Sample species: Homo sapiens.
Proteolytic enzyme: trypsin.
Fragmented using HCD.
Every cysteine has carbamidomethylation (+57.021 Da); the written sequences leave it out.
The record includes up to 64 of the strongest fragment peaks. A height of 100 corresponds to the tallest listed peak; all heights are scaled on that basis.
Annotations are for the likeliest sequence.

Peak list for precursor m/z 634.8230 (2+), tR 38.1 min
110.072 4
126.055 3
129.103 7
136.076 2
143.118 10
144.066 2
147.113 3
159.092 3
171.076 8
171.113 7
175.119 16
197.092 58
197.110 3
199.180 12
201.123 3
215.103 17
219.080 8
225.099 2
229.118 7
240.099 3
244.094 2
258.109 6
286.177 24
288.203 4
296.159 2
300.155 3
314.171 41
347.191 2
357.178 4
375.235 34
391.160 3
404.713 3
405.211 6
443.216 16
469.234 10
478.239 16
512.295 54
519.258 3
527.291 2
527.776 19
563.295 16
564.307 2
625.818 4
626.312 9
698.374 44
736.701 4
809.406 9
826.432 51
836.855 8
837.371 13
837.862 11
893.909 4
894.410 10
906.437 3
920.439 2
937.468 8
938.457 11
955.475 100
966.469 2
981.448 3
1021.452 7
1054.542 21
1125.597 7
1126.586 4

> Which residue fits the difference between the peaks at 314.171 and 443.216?
The gap equals 129.045 and corresponds to glutamate (E), which has a residue mass of 129.043.

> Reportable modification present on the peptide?
Yes, acetylation on the N-terminus.

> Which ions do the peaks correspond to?
y1 = 175.119; y2 = 288.203; y3 = 375.235; y4 = 512.295; y5 = 698.374; y6 = 826.432; y7 = 955.475; y7(2+) = 478.239; y8 = 1054.542; y8(2+) = 527.776; y9(2+) = 563.295; b1 = 144.066; b2 = 215.103; b3 = 314.171; b4 = 443.216; b7 = 894.410; b8 = 981.448; y6-NH3 = 809.406; y6-H2O(2+) = 404.713; y6-NH3(2+) = 405.211; y7-H2O = 937.468; y7-NH3 = 938.457; y7-H2O(2+) = 469.234; y8-NH3(2+) = 519.258; b2-H2O = 197.092; b3-H2O = 296.159; a3 = 286.177; precursor-H2O(2+) = 625.818; precursor-NH3(2+) = 626.312; AV-CO internal = 143.118; AV internal = 171.113; SL internal = 201.123; HS internal = 225.099; VE internal = 229.118; EQ-H2O internal = 240.099; EQ internal = 258.109; AVE internal = 300.155; VEQ internal = 357.178; imm(H) = 110.072; imm(W) = 159.092

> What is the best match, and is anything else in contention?
#1 [Acetyl]-TAVEQWHSLR - 0.99

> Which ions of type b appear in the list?
b1, b2, b3, b4, b7 and b8.